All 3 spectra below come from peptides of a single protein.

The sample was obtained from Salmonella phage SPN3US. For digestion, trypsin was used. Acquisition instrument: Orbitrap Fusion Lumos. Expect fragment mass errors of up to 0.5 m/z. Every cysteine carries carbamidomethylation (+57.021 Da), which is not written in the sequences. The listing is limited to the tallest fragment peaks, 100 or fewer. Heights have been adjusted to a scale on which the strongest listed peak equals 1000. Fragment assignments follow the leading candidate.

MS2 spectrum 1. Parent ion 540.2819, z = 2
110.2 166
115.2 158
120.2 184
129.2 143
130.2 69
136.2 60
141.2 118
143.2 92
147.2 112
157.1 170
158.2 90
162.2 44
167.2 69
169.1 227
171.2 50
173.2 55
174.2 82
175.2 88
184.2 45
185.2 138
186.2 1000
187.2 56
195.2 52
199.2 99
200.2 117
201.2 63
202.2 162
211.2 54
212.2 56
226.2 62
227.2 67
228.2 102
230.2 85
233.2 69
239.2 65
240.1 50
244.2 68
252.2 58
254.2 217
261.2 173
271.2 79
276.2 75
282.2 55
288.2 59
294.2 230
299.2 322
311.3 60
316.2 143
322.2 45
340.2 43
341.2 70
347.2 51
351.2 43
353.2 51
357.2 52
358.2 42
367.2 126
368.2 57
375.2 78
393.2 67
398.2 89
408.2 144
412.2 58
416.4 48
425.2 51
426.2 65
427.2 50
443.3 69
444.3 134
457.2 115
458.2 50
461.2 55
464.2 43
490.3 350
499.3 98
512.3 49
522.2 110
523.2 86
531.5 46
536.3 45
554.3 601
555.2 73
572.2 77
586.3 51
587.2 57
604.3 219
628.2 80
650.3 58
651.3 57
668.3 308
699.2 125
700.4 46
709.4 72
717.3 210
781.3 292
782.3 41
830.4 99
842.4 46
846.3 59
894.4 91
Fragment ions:
mz,ion
147.2,y1
294.2,y2
457.2,y3
554.3,y4
668.3,y5
781.3,y6
894.4,y7
186.2,b2
299.2,b3
412.2,b4
276.2,y2-18
169.1,b2-17
282.2,b3-17
271.2,a3
136.2,Y immonium
555.2,y4+i
782.3,y6+i
Interpretation: ANILNPYM[+15.9949]K, probability 0.99

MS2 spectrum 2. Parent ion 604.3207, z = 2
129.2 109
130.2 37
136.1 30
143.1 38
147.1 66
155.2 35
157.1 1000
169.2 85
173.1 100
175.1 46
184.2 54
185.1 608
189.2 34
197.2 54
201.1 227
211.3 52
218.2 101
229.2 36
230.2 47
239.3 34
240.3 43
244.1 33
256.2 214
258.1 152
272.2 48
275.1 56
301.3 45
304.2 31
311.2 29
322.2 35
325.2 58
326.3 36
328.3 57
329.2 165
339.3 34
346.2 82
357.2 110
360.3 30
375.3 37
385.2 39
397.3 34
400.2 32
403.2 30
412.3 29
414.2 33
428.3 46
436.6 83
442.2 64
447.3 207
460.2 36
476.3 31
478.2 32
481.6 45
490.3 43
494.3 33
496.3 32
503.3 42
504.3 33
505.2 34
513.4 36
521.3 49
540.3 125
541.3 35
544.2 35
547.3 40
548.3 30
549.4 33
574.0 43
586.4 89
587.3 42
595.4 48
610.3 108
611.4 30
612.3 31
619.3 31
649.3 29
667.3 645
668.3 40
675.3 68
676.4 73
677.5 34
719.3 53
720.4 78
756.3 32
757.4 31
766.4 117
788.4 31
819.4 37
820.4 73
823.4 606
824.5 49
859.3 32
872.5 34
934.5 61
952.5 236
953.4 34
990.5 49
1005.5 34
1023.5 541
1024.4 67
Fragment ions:
mz,ion
147.1,y1
218.2,y2
346.2,y3
447.3,y4
610.3,y5
667.3,y6
766.4,y7
823.4,y8
952.5,y9
1023.5,y10
185.1,b2
256.2,b3
385.2,b4
442.2,b5
990.5,b10
201.1,y2-17
329.2,y3-17
649.3,y6-18
934.5,y9-18
1005.5,y10-18
157.1,a2
357.2,a4
136.1,Y immonium
611.4,y5+i
668.3,y6+i
824.5,y8+i
953.4,y9+i
1024.4,y10+i
Interpretation: AIAEGVGYTQAK, probability 0.99

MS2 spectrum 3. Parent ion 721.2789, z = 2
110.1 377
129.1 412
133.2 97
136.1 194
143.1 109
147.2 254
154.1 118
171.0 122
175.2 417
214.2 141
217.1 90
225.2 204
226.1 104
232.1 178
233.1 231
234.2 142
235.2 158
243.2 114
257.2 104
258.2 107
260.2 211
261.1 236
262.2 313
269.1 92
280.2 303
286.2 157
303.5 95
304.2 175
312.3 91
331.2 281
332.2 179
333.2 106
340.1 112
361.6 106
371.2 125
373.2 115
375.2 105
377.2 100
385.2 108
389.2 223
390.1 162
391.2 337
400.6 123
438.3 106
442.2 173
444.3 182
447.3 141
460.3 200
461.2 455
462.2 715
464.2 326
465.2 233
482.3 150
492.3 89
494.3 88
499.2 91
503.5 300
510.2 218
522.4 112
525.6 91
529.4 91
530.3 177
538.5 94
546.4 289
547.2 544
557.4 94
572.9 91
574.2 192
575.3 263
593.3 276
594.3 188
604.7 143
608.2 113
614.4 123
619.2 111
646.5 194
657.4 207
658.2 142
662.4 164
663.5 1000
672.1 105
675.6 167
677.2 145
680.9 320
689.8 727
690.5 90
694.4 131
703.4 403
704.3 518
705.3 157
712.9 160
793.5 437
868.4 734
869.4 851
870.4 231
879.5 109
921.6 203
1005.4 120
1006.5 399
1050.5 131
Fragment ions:
mz,ion
175.2,y1
304.2,y2
464.2,y3
593.3,y4
868.4,y6
1005.4,y7
503.5,y7(2+)
235.2,b2
574.2,b5
217.1,b2-18
110.1,H immonium
Interpretation: SM[+15.9949]DSHFQECER, probability 0.99

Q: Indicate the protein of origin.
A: Uncharacterized protein (SPN3US_0077, G5DEH0).

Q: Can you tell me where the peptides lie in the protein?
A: AIAEGVGYTQAK (21-32), SMDSHFQECER (364-374), ANILNPYMK (555-563).

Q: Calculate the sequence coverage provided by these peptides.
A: Coverage 5% (32/592 residues).